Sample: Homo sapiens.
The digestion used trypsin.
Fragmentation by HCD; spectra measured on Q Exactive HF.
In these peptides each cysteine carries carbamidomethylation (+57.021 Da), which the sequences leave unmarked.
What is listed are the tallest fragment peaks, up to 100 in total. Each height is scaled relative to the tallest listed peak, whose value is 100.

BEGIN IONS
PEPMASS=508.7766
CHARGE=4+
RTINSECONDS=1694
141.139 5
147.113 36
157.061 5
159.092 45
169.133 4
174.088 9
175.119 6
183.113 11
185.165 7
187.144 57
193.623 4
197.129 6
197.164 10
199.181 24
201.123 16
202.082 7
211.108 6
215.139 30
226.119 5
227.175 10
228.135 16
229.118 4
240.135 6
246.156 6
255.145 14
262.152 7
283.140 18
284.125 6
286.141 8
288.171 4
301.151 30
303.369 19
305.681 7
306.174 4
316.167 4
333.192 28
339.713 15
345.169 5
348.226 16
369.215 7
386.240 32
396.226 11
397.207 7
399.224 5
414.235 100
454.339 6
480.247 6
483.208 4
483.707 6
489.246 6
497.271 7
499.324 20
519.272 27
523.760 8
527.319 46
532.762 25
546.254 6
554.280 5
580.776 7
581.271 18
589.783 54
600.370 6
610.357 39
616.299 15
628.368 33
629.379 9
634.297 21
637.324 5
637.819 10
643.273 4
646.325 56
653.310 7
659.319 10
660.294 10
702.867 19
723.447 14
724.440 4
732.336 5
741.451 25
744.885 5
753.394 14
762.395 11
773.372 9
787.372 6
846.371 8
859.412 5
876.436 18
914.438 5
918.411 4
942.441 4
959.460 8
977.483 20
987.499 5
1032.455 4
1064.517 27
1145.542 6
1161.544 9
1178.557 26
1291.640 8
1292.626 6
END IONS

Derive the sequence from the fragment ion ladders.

The 4+ precursor at m/z 508.7766 corresponds to a neutral mass of 2031.077 Da.

Here is the y series, read from the C-terminus and starting from water plus a proton (19.018):
y1 147.113: +128.095 = K
y2 333.192: +186.079 = W
y3 519.272: +186.080 = W
y4 634.297: +115.025 = D
y5 762.395: +128.098 = K
y6 876.436: +114.041 = N
y7 977.483: +101.047 = T
y8 1064.517: +87.034 = S
y9 1178.557: +114.040 = N
y10 1291.640: +113.083 = L/I
From the last y ion to the whole peptide (MH+): 740.44 = a gap that this step does not resolve

b ladder (N-terminus first), start = proton (1.007):
b 301.151: +300.144 = a gap that this step does not resolve
b 414.235: +113.084 = L/I
b 527.319: +113.084 = L/I
b 628.368: +101.049 = T
b 741.451: +113.083 = L/I

Putting the steps together: <gap 300.144>LLTLLNSTNKDWWK. This is not a full sequence. I and L are not distinguished.

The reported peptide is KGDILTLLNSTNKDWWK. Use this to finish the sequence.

The gap of 300.144 is KGD, calculated 300.143.
Calculated mass 2031.079 Da; observed 2031.077 Da.

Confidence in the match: 0.99
Matched peaks:
y1	147.11
y2	333.19
y3	519.27
y4	634.30
y5	762.40
y6	876.44
y7	977.48
y7^2	489.25
y8	1064.52
y8^2	532.76
y9	1178.56
y9^2	589.78
y10	1291.64
y10^2	646.33
y11^2	702.87
y12^2	753.39
b3	301.15
b4	414.24
b5	527.32
b6	628.37
b7	741.45
y2-NH3	316.17
y6-NH3	859.41
y8-H2O^2	523.76
y9-H2O^2	580.78
y9-NH3^2	581.27
y10-H2O^2	637.32
y12-NH3^2	744.89
b3-H2O	283.14
b3-NH3	284.13
b4-H2O	396.23
b4-NH3	397.21
b6-H2O	610.36
b6-H2O^2	305.68
b6-NH3^2	306.17
b7-H2O	723.45
a4	386.24
a5	499.32
a6	600.37
NS-CO internal	174.09
LT-CO internal	187.14
LT-H2O internal	197.13
IL-CO internal	199.18
DI-CO internal	201.12
NS internal	202.08
LT internal	215.14
IL internal	227.18
LN internal	228.14
DI internal	229.12
GDI internal	286.14
GDIL internal	399.22
imm W	159.09